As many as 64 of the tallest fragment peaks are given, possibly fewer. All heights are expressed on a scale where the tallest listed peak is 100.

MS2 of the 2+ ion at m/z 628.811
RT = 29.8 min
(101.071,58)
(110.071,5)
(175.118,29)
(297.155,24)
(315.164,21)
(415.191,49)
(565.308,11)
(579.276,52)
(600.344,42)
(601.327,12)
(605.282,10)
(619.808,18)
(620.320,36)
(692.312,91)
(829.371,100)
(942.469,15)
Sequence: VSQLHSQC[+57.0215]AAR (confidence 99%)
Elemental formula: C50H85N19O17S; Monoisotopic mass: 1255.6092 Da; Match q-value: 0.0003; Species: Pseudomonas putida; Precursor neutral mass: 1255.607 Da; Order not shown by the fragments: S2-Q3, Q7-A10
Peak assignments:
imm Q 101.071
imm H 110.071
y1 175.118
b3-H2O 297.155
b3 315.164
y7++ 415.191
b5 565.308
y10++ 579.276
y5 605.282
precursor-H2O++ 619.808
y6 692.312
y7 829.371

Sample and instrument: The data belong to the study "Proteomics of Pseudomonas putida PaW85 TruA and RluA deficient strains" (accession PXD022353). The sample analysed here came from Pseudomonas putida KT2440. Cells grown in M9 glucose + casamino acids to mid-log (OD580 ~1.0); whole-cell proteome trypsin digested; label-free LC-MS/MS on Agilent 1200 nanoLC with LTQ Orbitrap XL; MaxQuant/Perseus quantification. Sample conditions: strain: PaW85 (KT2440 isogenic); material: whole cells; genotype: truA deletion; medium: M9 glucose + casamino acids; time: mid-log phase. Protease: trypsin. What were the spectra measured on? LTQ Orbitrap XL.